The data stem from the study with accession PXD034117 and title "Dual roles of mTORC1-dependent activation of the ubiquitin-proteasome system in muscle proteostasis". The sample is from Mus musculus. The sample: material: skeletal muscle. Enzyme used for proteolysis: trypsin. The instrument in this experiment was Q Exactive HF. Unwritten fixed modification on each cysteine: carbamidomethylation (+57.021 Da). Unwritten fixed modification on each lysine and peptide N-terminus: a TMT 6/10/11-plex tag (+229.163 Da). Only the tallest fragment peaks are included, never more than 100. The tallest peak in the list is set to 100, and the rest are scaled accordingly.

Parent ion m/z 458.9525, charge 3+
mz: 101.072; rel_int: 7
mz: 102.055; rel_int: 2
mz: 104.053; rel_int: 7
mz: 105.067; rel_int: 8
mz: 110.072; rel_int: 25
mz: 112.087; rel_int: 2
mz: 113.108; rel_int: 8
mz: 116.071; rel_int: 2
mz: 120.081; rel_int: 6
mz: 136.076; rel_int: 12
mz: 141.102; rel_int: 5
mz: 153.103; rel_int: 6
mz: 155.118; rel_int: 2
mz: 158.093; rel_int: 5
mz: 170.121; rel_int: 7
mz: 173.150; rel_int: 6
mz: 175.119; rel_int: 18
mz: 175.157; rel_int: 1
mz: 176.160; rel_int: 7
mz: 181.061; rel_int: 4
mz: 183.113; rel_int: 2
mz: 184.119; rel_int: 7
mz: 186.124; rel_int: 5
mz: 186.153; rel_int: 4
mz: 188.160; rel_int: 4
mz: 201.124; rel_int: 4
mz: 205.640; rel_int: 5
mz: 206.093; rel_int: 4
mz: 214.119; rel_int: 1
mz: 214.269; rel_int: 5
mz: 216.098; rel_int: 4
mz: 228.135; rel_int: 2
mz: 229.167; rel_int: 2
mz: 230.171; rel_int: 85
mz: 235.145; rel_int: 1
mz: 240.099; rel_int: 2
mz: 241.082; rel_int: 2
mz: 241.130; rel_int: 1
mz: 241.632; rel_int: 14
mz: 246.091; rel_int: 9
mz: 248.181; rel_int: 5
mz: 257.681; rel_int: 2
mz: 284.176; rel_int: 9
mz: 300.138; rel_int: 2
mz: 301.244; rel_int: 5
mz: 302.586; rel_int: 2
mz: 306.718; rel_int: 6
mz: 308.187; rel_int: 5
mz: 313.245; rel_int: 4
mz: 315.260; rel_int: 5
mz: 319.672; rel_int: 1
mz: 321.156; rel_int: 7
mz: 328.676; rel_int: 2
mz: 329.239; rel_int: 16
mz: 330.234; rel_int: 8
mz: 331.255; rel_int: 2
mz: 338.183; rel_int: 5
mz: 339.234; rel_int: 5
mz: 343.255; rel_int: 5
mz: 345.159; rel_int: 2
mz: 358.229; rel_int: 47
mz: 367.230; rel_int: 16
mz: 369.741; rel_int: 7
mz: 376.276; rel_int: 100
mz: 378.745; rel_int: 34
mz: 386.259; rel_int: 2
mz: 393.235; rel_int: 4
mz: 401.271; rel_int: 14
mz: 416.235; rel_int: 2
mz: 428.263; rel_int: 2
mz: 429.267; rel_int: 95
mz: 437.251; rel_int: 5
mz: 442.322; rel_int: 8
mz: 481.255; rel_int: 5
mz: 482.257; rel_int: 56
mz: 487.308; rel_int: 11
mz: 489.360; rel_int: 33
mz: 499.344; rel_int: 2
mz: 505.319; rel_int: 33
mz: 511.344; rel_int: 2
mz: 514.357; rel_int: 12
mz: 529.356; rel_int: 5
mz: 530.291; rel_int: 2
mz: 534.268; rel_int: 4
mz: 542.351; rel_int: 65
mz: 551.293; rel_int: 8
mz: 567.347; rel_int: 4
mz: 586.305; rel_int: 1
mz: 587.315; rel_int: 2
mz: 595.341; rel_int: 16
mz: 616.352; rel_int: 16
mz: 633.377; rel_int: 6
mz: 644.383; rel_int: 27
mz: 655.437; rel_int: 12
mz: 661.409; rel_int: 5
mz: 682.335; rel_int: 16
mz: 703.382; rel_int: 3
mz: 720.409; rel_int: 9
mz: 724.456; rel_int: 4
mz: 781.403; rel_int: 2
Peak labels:
y1 +K: 376.276
y2 +E: 505.319
y3 +Q: 633.377
y4 +S: 720.409
b1 +Q: 358.229
b2 +A: 429.267
b3 +L: 542.351
b4 +L: 655.437
y2-H2O: 487.308
y3-NH3: 616.352
y3-H2O 2+: 308.187
y4-NH3: 703.382
b5-H2O: 724.456
a1: 330.234
a2: 401.271
a3: 514.357
internal LS-H2O: 183.113
internal LS: 201.124
internal SQ: 216.098
Imm-Q: 101.072
Imm-E: 102.055
intact tag: 230.171
Sequence: QALLSQEK
Match probability: 99%
Other candidates: none
Theoretical neutral mass: 1373.8284 Da
Error: +5.3 ppm
Intensity explained: 50%
Protein match: Xin actin-binding repeat-containing protein 2 (Xirp2, Q4U4S6)
Taxon: Mus musculus
Stretches of unproven order: none